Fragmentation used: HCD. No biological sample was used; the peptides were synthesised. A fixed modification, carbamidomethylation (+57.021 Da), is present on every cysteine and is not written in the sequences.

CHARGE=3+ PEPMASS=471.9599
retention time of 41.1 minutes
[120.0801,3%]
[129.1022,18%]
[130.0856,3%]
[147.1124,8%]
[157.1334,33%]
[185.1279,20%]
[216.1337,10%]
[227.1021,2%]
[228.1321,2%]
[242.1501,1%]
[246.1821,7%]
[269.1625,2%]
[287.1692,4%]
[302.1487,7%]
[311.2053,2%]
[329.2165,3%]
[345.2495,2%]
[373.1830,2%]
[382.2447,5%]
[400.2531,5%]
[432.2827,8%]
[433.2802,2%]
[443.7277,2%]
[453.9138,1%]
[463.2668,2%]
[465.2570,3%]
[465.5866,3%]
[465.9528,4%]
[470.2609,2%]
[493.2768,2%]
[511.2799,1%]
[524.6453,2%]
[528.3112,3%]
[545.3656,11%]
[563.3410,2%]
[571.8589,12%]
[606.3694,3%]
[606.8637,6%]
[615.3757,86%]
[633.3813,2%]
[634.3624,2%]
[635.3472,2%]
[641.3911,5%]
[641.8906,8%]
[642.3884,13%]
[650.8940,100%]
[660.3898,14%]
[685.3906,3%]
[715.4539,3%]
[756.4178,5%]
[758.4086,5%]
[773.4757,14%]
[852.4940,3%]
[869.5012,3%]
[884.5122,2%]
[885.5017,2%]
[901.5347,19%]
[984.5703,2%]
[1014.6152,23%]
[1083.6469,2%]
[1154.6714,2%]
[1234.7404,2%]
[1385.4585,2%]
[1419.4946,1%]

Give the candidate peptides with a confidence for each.
LASKLQLDLSVVK (0.99)

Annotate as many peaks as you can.
mz,ion
147.1124,y1
246.1821,y2
345.2495,y3
432.2827,y4
545.3656,y5
660.3898,y6
773.4757,y7
901.5347,y8
1014.6152,y9
571.8589,y10²⁺
615.3757,y11²⁺
650.8940,y12²⁺
185.1279,b2
400.2531,b4
641.3911,b6
869.5012,b8
129.1022,y1-H2O
130.0856,y1-NH3
642.3884,y6-H2O
884.5122,y8-NH3
563.3410,y10-NH3²⁺
606.3694,y11-H2O²⁺
606.8637,y11-NH3²⁺
641.8906,y12-H2O²⁺
382.2447,b4-H2O
157.1334,a2
465.9528,precursor-H2O³⁺
216.1337,internal SK
242.1501,internal LQ
269.1625,internal ASK-H2O
287.1692,internal ASK
311.2053,internal SKL-H2O
329.2165,internal SKL
470.2609,internal LQLD